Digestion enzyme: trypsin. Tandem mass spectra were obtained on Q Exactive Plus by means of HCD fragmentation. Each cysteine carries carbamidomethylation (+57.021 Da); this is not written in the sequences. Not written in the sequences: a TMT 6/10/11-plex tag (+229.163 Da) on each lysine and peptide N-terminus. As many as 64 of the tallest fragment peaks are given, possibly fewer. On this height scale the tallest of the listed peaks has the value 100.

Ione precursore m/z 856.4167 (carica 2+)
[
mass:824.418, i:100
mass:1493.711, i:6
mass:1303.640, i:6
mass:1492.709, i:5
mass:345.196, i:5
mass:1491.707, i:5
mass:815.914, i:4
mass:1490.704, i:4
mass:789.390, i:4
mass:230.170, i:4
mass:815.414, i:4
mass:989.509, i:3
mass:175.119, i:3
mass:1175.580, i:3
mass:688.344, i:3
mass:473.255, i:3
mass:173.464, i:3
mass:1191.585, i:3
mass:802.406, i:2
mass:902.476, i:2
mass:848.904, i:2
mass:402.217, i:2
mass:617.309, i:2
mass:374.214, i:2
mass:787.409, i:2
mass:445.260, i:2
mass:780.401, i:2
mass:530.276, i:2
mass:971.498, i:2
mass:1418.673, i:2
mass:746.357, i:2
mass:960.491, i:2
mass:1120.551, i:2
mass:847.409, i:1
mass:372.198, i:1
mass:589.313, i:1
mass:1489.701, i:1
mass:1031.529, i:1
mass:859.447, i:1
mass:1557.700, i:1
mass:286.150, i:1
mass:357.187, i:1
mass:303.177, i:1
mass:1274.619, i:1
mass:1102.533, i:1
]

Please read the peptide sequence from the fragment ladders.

At charge 2+, a precursor m/z of 856.4167 gives a neutral mass of 1710.819 Da.

The y ions, taken from the C-terminus, build up from water plus a proton (19.018):
y1 175.119: +156.101 = R
y(n) 303.177: +128.058 = possibly Q, or A + G (order not shown)
y(n) 374.214: +71.037 = A
Difference between MH+ and the last y ion: 1337.61 = a stretch of undetermined residues

b series, N-terminal residue first, counted from a proton (1.007):
b1 345.196: +344.189 = D with the terminal +229.16
b2 402.217: +57.021 = G
b3 473.255: +71.038 = A
b4 530.276: +57.021 = G
b5 617.309: +87.033 = S
b6 688.344: +71.035 = A
b7 789.390: +101.046 = T
b8 902.476: +113.086 = L/I
b9 989.509: +87.033 = S
b10 1120.551: +131.042 = M
b11 1191.585: +71.034 = A

Between the cleavages of b 1191.585 and y 374.214, by the precursor mass: 147.03 = M(+15.99)

Result: DGAGSATLSMAM(+15.99)A[128.058 Da]R, incomplete where a mass is shown. Each L may be isoleucine.

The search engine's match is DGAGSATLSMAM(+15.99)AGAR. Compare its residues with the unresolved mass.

GA accounts for the 128.058 gap (calc. 128.059).
Peptide mass: 1710.823 Da (calculated).

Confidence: almost certain, 99%
Fragment matches: y1 at 175.119 | tag ion at 230.170 | y3-17 at 286.150 | y3 at 303.177 | b1 at 345.196 | y4-17 at 357.187 | y4 at 374.214 | b2 at 402.217 | a3 at 445.260 | b3 at 473.255 | b4 at 530.276 | a5 at 589.313 | b5 at 617.309 | b6 at 688.344 | y8-64 at 746.357 | b7 at 789.390 | precursor-64^2 at 824.418 | precursor-18^2 at 847.409 | y9-64 at 859.447 | b8 at 902.476 | y10-64 at 960.491 | b9-18 at 971.498 | b9 at 989.509 | y11-64 at 1031.529 | b10-18 at 1102.533 | b10 at 1120.551 | y13-64 at 1175.580 | b11 at 1191.585 | b12-64 at 1274.619 | y15-64 at 1303.640